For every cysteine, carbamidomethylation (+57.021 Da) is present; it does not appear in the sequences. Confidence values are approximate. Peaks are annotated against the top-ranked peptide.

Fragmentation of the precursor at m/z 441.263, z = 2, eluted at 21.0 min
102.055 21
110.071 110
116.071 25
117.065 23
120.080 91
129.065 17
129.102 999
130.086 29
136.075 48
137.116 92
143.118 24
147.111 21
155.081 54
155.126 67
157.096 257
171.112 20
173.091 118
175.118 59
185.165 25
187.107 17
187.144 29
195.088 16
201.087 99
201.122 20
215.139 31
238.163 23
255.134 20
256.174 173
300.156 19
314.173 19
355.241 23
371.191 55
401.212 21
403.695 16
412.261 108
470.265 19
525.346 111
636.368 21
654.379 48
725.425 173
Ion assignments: 155.126 y1+ +K[+8.0142]; 256.174 y2+ +T; 355.241 y3+ +V; 412.261 y4+ +G; 525.346 y5+ +L; 725.425 y7+ +AE; 157.096 b2+ +GV; 137.116 y1-H2O+; 238.163 y2-H2O+; 129.102 a2+; 143.118 int. VA-CO; 171.112 int. VA; 173.091 int. AE-CO; 201.087 int. AE; 201.122 int. VT; 300.156 int. VAE; 371.191 int. AELG; 102.055 imm E
Sequences that fit: {"GVAELGVTK[+8.0142]": 0.99}
Modifications: a heavy SILAC label on K9
Monoisotopic mass: 880.5109 Da
Share of listed intensity explained: 76%
Bonds covered: 6 of 8
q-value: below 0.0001
Observed mass: 880.511 Da
Residues the ladder does not order: G1-V2, A3-E4

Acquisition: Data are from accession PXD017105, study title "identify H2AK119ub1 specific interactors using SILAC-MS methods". Sampled organism(s): Homo sapiens. Digest: trypsin. Setup: Q Exactive, HCD.